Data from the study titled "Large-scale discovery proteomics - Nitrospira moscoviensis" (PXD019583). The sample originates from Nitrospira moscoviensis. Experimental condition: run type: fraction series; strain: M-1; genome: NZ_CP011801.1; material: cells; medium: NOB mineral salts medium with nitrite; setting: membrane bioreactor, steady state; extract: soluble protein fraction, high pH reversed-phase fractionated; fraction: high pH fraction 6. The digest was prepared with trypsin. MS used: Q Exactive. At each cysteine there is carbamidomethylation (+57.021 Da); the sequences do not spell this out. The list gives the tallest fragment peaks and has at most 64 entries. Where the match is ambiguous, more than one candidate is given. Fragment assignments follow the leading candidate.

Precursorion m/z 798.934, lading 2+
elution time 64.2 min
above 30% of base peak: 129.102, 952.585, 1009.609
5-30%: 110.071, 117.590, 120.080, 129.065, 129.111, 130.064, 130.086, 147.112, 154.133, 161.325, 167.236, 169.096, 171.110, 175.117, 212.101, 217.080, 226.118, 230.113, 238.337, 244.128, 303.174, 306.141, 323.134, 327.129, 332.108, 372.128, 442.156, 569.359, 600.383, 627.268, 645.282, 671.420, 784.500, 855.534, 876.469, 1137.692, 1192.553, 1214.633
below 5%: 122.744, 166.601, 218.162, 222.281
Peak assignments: {"175.117": "y1", "303.174": "y3", "600.383": "y6", "671.420": "y7", "784.500": "y8", "855.534": "y9", "952.585": "y10", "1009.609": "y11", "1137.692": "y12", "569.359": "y12^2+", "129.065": "b2", "230.113": "b3", "645.282": "b7", "212.101": "b3-H2O", "327.129": "b4-H2O", "442.156": "b5-H2O", "627.268": "b7-H2O", "169.096": "int. PA", "171.110": "int. LG", "217.080": "int. TD", "226.118": "int. GPA", "244.128": "int. DK", "332.108": "int. TDD"}
Likeliest peptide: GATDDKGPALAALLGAR
Probability correct: 99%
Mods: none
Molecular formula: C68H117N21O23
Calculated mass: 1595.8631 Da
Share of listed intensity explained: 63%
Protein match: Putative Peptidase M20 (NITMOv2_4593, A0A0K2GJ51)
Neutral mass: 1595.853 Da
Order taken from the database: G1-A2, A12-L14, G15-A16